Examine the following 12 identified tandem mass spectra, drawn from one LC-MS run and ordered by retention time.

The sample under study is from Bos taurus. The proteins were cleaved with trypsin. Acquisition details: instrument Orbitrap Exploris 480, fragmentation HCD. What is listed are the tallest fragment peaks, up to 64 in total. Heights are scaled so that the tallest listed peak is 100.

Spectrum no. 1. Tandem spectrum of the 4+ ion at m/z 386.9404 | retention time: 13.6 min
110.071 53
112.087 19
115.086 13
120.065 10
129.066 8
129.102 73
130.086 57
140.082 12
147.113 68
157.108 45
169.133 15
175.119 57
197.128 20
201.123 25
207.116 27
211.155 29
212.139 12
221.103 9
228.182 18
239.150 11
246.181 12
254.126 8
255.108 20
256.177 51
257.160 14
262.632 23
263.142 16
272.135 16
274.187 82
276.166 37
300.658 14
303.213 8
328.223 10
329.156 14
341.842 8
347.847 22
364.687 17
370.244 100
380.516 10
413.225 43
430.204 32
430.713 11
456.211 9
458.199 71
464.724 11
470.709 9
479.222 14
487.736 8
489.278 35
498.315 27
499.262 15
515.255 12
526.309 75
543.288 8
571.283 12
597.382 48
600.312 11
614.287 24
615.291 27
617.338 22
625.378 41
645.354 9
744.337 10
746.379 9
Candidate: DRGELNNEQGERK, almost certain, 99%
Modified residues: none; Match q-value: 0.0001; Protein's organism: Bos taurus
Fragment assignments:
129.102 y1-H2O
458.199 b4
147.113 y1
130.086 y1-NH3
489.278 y4
430.204 a4
617.338 y5
255.108 b2-NH3
112.087 imm R-NH3
364.687 y6-H2O^2
272.135 b2
300.658 y5-NH3^2
479.222 y8-NH3^2
329.156 b3
571.283 b5
430.713 y7^2
600.312 y5-NH3
746.379 y6
303.213 y2
254.126 b2-H2O
487.736 y8^2
543.288 a5

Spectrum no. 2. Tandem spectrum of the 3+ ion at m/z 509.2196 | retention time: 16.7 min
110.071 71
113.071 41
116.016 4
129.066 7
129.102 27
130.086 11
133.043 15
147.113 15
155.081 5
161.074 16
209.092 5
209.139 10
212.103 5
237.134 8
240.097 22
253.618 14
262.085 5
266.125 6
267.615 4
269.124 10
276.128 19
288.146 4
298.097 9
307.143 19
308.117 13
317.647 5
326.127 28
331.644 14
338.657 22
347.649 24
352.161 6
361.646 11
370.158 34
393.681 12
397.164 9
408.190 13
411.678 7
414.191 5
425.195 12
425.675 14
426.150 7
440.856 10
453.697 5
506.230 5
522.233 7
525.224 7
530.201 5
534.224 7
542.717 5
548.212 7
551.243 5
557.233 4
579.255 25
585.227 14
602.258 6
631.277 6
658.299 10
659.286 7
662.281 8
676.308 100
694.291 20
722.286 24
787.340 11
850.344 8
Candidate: GMHVC[Carbamidomethyl]HQPGNTC[Carbamidomethyl]K, almost certain, 99%
Modified residues: carbamidomethylation on C5 and carbamidomethylation on C12; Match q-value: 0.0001; Protein's organism: Bos taurus
Fragment assignments:
676.308 y6
110.071 imm H
326.127 b3
129.102 y1-H2O
579.255 y5
722.286 b6
338.657 y6^2
694.291 a6
307.143 y2
161.074 a2
133.043 imm C(cam)
147.113 y1
585.227 b5
425.675 b7^2
308.117 b3-H2O
408.190 y3
425.195 b4
393.681 y7-H2O^2
361.646 b6^2
130.086 y1-NH3
787.340 y7-NH3
269.124 internal-PGN
209.139 internal-HV-CO
658.299 y6-H2O
298.097 internal-C[Carbamidomethyl]H
397.164 internal-HVC[Carbamidomethyl]
237.134 internal-HV
850.344 b7
522.233 y4
534.224 internal-HVC[Carbamidomethyl]H
659.286 y6-NH3
525.224 internal-VC[Carbamidomethyl]HQ
266.125 internal-HQ
530.201 internal-PGNTC[Carbamidomethyl]
155.081 internal-PG
542.717 y9-NH3^2
262.085 internal-TC[Carbamidomethyl]
557.233 a5

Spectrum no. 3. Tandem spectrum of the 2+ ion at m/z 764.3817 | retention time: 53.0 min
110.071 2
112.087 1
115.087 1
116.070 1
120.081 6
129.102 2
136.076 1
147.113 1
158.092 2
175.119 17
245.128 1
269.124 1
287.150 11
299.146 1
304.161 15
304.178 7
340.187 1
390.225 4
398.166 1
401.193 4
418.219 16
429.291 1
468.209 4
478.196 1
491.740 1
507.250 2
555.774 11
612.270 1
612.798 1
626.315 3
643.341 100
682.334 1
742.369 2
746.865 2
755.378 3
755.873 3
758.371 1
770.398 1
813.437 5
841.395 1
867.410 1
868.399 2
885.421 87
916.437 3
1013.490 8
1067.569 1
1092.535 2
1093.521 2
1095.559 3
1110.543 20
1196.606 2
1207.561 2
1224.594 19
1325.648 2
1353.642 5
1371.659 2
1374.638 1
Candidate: FRNPPGTDPLEER, almost certain, 99%
Modified residues: none; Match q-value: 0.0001; Protein's organism: Bos taurus
Fragment assignments:
643.341 y5
885.421 b8
1110.543 y10
1224.594 b11
175.119 y1
418.219 b3
304.161 y2
555.774 y10^2
287.150 b2-NH3
1013.490 y9
304.178 b2
120.081 imm F
1353.642 b12
390.225 a3
468.209 internal-PPGTD
401.193 b3-NH3
755.873 precursor-NH3^2
626.315 y5-NH3
1095.559 b10
755.378 precursor-H2O^2
916.437 y8
1325.648 a12
1196.606 a11
158.092 y1-NH3
507.250 y9^2
1093.521 y10-NH3
868.399 b8-NH3
1092.535 y10-H2O
340.187 internal-PLE
1067.569 a10
112.087 imm R-NH3
491.740 b9^2
867.410 b8-H2O
682.334 y12-NH3^2
612.798 b11^2
758.371 y6
770.398 b7

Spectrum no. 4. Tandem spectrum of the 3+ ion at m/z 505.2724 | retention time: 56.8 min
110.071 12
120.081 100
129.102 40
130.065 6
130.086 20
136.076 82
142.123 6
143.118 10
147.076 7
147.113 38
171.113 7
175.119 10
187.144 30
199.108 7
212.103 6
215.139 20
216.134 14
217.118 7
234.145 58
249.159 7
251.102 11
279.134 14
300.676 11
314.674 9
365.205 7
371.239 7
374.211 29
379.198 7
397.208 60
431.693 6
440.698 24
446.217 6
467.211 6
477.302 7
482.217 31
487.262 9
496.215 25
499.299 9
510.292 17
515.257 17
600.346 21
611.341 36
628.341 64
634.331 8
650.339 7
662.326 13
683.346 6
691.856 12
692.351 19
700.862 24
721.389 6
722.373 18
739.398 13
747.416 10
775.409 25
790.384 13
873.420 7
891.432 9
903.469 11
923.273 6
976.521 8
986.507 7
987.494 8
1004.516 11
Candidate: ITRQEFQTIYSK, almost certain, 99%
Modified residues: none; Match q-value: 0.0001; Protein's organism: Bos taurus
Fragment assignments:
120.081 imm F
136.076 imm Y
628.341 b5
397.208 y3
234.145 y2
129.102 y1-H2O
147.113 y1
611.341 y5
187.144 a2
775.409 b6
700.862 y11^2
600.346 a5
215.139 b2
130.086 y1-NH3
692.351 y11-NH3^2
722.373 y6-NH3
510.292 y4
515.257 internal-TRQE
216.134 y2-H2O
739.398 y6
691.856 y11-H2O^2
1004.516 b8
251.102 internal-YS
903.469 b7
747.416 a6
314.674 b5^2
499.299 b4
987.494 b8-NH3
976.521 a8
986.507 b8-H2O
371.239 b3
379.198 y3-H2O
217.118 y2-NH3
199.108 y3^2
650.339 y10^2
721.389 y6-H2O

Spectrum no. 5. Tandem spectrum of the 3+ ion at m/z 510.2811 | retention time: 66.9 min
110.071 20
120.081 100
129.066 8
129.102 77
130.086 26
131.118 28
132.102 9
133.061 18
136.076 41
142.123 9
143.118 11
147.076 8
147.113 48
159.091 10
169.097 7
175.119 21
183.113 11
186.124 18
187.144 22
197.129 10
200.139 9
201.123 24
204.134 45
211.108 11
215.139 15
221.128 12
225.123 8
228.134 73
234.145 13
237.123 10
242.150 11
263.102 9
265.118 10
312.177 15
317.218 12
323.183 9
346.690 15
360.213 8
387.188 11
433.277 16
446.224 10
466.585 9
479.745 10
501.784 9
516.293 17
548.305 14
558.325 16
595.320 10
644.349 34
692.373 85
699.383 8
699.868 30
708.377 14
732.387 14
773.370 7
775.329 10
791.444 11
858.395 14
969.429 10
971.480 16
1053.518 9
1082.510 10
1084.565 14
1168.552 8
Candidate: IQGDLTDRAELLGK, almost certain, 99%
Modified residues: none; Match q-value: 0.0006; Protein's organism: Bos taurus
Fragment assignments:
129.102 y1-H2O
147.113 y1
204.134 y2
644.349 y12^2
699.868 y13-NH3^2
130.086 y1-NH3
186.124 y2-H2O
558.325 y10^2
708.377 y13^2
317.218 y3
387.188 internal-GDLT
242.150 b2
1082.510 b10-NH3
501.784 y9^2
225.123 b2-NH3

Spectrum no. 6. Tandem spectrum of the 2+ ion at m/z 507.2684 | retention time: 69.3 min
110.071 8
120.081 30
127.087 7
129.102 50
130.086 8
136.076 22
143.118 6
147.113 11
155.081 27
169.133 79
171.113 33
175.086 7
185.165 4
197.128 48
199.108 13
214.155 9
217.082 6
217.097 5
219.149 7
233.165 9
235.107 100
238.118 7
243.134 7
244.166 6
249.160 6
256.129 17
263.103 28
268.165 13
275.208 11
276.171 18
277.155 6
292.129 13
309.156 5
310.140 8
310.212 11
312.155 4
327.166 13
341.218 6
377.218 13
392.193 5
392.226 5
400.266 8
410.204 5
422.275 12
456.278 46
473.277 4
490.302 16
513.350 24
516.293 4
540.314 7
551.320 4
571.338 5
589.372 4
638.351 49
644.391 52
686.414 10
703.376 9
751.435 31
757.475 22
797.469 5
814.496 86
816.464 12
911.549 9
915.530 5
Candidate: DFISEFKK, almost certain, 99%
Modified residues: none; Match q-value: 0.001
Fragment assignments:
235.107 a2
129.102 y1-H2O
638.351 y5
751.435 y6
120.081 imm F
263.103 b2
422.275 y3
275.208 y2
147.113 y1
130.086 y1-NH3
551.320 y4

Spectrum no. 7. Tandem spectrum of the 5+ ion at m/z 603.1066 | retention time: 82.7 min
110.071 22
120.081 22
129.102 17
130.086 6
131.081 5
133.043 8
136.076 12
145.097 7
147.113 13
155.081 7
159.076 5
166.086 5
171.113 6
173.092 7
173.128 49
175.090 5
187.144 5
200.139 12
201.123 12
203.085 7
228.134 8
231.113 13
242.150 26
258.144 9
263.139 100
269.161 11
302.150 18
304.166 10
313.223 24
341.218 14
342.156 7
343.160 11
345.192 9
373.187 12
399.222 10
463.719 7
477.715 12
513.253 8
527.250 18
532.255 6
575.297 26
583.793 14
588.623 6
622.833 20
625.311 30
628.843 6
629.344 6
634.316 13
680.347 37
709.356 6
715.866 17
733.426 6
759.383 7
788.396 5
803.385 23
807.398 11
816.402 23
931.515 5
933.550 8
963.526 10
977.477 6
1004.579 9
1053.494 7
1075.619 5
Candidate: ATAC[Carbamidomethyl]YHHLVLTIGGSADSQNLREELQK, highly likely, 90%
Modified residues: carbamidomethylation on C4; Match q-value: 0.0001; Protein's organism: Bos taurus
Fragment assignments:
680.347 y11^2
625.311 b11-H2O^2
816.402 y15^2
110.071 imm H
622.833 y10^2
527.250 b9^2
129.102 y1-H2O
715.866 y12^2
583.793 b10^2
634.316 b11^2
147.113 y1
136.076 imm Y
477.715 b8^2
807.398 y15-H2O^2
258.144 y2-NH3
228.134 internal-IGG
133.043 imm C(cam)
1053.494 b9
145.097 a2
155.081 b2-H2O
759.383 y13^2
173.092 b2
130.086 y1-NH3

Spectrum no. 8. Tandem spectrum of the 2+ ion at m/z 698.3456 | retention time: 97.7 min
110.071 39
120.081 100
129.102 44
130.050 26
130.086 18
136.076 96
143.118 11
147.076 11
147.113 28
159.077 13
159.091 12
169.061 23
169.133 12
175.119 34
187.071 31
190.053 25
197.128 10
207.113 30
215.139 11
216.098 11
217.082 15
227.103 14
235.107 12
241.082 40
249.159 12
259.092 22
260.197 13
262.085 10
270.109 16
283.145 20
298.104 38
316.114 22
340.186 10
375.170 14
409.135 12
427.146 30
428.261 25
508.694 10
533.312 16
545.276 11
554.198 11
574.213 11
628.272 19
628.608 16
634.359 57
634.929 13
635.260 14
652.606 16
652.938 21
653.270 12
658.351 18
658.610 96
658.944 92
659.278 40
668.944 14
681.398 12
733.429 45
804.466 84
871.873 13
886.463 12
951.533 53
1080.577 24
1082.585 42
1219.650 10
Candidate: EGEEFAVTC[Carbamidomethyl]LIK, almost certain, 99%
Modified residues: carbamidomethylation on C9; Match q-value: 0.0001; Protein's organism: Bos taurus
Fragment assignments:
120.081 imm F
804.466 y7
634.359 y5
951.533 y8
733.429 y6
129.102 y1-H2O
298.104 b3-H2O
187.071 b2
427.146 b4-H2O
147.113 y1
1080.577 y9
169.061 b2-H2O
316.114 b3
130.086 y1-NH3
533.312 y4
375.170 internal-TC[Carbamidomethyl]L
260.197 y2
159.077 a2
574.213 b5-H2O

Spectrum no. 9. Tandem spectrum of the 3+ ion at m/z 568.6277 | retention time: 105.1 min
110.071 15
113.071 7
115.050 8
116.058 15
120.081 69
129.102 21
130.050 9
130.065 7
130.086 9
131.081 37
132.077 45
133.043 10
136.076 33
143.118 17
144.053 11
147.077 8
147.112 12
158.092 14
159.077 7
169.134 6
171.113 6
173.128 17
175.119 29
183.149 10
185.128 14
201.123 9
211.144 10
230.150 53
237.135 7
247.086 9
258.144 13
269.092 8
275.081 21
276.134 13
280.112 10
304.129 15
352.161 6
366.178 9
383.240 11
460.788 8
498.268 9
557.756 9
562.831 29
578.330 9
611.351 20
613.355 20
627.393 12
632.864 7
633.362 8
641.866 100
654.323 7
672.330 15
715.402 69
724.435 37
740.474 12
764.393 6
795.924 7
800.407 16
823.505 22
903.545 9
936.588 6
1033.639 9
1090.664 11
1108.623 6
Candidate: NC[Carbamidomethyl]FGTGFYLTLVRR, highly likely, 90%
Modified residues: carbamidomethylation on C2; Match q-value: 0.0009; Protein's organism: Bos taurus
Fragment assignments:
641.866 y11^2
715.402 y12^2
120.081 imm F
131.081 internal-GT-CO
136.076 imm Y
175.119 y1
562.831 y9^2
275.081 b2
613.355 y10^2
158.092 y1-NH3
627.393 y5-NH3
740.474 y6-NH3
133.043 imm C(cam)
903.545 y7-NH3
247.086 a2
460.788 y7^2
633.362 y11-H2O^2+i
159.077 internal-GT
632.864 y11-H2O^2

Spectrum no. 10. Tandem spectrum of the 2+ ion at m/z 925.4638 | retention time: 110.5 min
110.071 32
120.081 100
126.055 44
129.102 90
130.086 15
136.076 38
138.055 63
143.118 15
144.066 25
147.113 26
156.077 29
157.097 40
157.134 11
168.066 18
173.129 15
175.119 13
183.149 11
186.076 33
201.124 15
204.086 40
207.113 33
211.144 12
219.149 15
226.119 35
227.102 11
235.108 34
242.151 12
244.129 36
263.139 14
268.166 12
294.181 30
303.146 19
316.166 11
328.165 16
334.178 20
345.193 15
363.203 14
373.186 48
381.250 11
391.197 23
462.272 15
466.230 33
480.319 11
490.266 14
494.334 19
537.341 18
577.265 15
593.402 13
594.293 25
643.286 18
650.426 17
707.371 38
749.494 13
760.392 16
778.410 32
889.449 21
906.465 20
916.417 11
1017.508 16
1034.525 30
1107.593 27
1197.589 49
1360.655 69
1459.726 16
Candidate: GVSFVYYQQALQGDFK, almost certain, 99%
Modified residues: none; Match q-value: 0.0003; Protein's organism: Bos taurus
Fragment assignments:
120.081 imm F
129.102 a2
1360.655 y11
1197.589 y10
373.186 b4-H2O
157.097 b2
707.371 y6
136.076 imm Y
244.129 b3
226.119 b3-H2O
235.108 internal-SF
466.230 y4
207.113 internal-SF-CO
778.410 y7
294.181 y2
1034.525 y9
147.113 y1
594.293 y5
391.197 b4
889.449 y8-NH3
906.465 y8
334.178 internal-VSF
1459.726 y12
760.392 y7-H2O
1017.508 y9-NH3
577.265 y5-NH3
130.086 y1-NH3
462.272 a5
490.266 b5
363.203 a4
263.139 internal-VY
242.151 internal-LQ
316.166 internal-VSF-H2O

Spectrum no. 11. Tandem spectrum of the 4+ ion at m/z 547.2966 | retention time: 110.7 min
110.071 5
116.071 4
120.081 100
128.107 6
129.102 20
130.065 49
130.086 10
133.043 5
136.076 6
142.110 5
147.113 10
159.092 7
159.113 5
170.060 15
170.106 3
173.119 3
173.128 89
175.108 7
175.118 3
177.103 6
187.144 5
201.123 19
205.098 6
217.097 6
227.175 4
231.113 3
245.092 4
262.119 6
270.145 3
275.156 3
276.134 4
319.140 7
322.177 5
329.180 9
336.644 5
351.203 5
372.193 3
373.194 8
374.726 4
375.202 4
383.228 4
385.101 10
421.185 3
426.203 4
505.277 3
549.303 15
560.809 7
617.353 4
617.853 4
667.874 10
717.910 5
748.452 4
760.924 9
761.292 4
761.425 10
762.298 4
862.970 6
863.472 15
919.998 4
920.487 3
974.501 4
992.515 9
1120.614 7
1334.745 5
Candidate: SIFNGFSVTLKEDGFRGLAK, almost certain, 99%
Modified residues: none; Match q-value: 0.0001; Protein's organism: Bos taurus
Fragment assignments:
120.081 imm F
173.128 a2
129.102 y1-H2O
201.123 b2
863.472 y8
761.425 y14^2+i
147.113 y1
667.874 y12^2
130.086 y1-NH3
760.924 y14^2
992.515 y9
1120.614 y10
560.809 y10^2
319.140 internal-FNG
862.970 y16^2
177.103 internal-GF-CO
205.098 internal-GF
262.119 internal-FN
1334.745 y12
374.726 y7^2
748.452 y7
617.853 y11^2+i
617.353 y11^2
375.202 internal-IFN
974.501 y9-H2O
919.998 y17^2

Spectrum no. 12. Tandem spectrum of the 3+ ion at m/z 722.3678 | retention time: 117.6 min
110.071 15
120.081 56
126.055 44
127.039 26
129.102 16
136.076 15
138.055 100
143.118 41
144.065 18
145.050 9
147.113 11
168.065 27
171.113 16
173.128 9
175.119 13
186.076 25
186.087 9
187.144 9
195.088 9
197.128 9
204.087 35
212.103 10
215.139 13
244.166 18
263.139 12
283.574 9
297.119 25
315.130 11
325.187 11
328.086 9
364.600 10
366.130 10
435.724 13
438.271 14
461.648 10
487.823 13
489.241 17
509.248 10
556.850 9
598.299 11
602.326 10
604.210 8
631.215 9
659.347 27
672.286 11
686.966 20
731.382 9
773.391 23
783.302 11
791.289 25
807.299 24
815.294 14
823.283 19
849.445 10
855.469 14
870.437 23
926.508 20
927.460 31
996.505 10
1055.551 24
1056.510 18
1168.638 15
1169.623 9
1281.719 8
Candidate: GILNWHQFLEGPNGLENAR, almost certain, 99%
Modified residues: none; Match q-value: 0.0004; Protein's organism: Bos taurus
Fragment assignments:
120.081 imm F
143.118 a2
927.460 y9
659.347 y6
297.119 internal-ENA-H2O
773.391 y7
870.437 y8
1056.510 y10
489.241 y4
171.113 b2
110.071 imm H
435.724 y8^2
175.119 y1
315.130 internal-ENA
996.505 b8
849.445 b7
602.326 y5